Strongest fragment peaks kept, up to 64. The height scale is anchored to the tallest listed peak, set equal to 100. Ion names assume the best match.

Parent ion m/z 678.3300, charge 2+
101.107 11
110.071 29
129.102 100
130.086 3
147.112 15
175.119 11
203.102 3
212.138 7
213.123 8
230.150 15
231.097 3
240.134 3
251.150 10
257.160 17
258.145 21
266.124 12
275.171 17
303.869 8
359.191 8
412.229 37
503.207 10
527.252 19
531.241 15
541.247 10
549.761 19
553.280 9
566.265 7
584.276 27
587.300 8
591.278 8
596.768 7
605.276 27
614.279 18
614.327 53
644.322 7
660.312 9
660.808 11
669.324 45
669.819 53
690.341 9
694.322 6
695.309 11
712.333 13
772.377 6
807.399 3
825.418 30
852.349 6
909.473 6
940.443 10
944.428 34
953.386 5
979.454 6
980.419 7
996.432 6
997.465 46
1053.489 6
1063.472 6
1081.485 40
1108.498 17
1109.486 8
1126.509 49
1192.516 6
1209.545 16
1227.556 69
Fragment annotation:
147.112	y(1)
275.171	y(2)
412.229	y(3)
527.252	y(4)
584.276	y(5)
712.333	y(6)
825.418	y(7)
940.443	y(8)
997.465	y(9)
1126.509	y(10)
1227.556	y(11)
614.279	y(11)++
230.150	b(2)
359.191	b(3)
531.241	b(5)
644.322	b(6)
772.377	b(7)
944.428	b(9)
1081.485	b(10)
541.247	b(10)++
1209.545	b(11)
605.276	b(11)++
129.102	y(1)-H2O
130.086	y(1)-NH3
257.160	y(2)-H2O
258.145	y(2)-NH3
566.265	y(5)-H2O
694.322	y(6)-H2O
695.309	y(6)-NH3
979.454	y(9)-H2O
1108.498	y(10)-H2O
1109.486	y(10)-NH3
212.138	b(2)-H2O
213.123	b(2)-NH3
1063.472	b(10)-H2O
1192.516	b(11)-NH3
596.768	b(11)-NH3++
101.107	a(1)
1053.489	a(10)
669.324	p-H2O++
669.819	p-NH3++
203.102	internal-TE-CO
231.097	internal-TE
266.124	internal-HQ
110.071	immonium H
Sequence: KTEGDLQGDHQK [very high, 99%]
Modified residues: none; Molecular formula: C55H90N18O22; Mass error: -1.7 ppm; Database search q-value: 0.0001; Protein's organism: Homo sapiens; Observed mass: 1354.645 Da; Order not fixed by the main ion series: none

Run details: Species: Homo sapiens. Recorded for this sample: material: right atrium biopsy; clinical group: mitral valve regurgitation; fraction: 3. Digestion of the proteins employed trypsin. Spectra were acquired by HCD fragmentation; the instrument was Q Exactive.